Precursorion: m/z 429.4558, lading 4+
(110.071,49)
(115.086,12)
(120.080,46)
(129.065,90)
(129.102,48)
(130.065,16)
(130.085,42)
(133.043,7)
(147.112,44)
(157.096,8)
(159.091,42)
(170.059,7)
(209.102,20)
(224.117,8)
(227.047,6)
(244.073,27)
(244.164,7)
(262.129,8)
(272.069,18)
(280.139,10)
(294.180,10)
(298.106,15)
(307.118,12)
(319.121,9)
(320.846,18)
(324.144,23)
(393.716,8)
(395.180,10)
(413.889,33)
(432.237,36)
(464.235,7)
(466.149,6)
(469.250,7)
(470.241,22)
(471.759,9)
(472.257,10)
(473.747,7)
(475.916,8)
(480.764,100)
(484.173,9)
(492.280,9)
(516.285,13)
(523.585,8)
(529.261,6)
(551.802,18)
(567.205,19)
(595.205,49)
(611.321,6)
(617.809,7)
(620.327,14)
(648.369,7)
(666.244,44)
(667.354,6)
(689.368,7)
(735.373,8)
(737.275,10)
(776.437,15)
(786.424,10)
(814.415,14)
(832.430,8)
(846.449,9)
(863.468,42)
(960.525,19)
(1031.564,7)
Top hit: EC[Carbamidomethyl]WHAAPSQRPTFK [99%]
Modified residues: carbamidomethylation on C2 | Monoisotopic mass: 1713.8046 Da | Share of listed intensity explained: 72% | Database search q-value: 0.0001 | Order not fixed by the main ion series: Q9-R10, P11-T12
Peaks accounted for: imm. H (110.071), imm. F (120.080), y1-H2O (129.102), y1-NH3 (130.085), imm. C(cam) (133.043), y1 (147.112), imm. W (159.091), HA internal (209.102), b2-H2O (272.069), HAA internal (280.139), y2 (294.180), b4-H2O++ (298.106), y8+++ (320.846), WH internal (324.144), WHA internal (395.180), y11+++ (413.889), y7++ (432.237), PSQR internal (469.250), y8-H2O++ (471.759), y8-NH3++ (472.257), y12+++ (475.916), y8++ (480.764), C[Carbamidomethyl]WH internal (484.173), y4 (492.280), y9++ (516.285), y13+++ (529.261), y10++ (551.802), b4-H2O (595.205), y11-H2O++ (611.321), y11++ (620.327), b5-H2O (666.244), PSQRPT internal (667.354), b6-H2O (737.275), y6 (776.437), y7-NH3 (846.449), y7 (863.468), y8 (960.525), y9 (1031.564)

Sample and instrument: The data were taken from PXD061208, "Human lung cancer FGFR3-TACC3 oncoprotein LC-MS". Organism: Homo sapiens. The sample: strain: A549; material: cell lysate immunoprecipitate; genotype: FGFR3 overexpression; extract: anti-FLAG immunoprecipitation. Peptides were produced with trypsin as the protease. Instrument and fragmentation method: Orbitrap Exploris 480, HCD.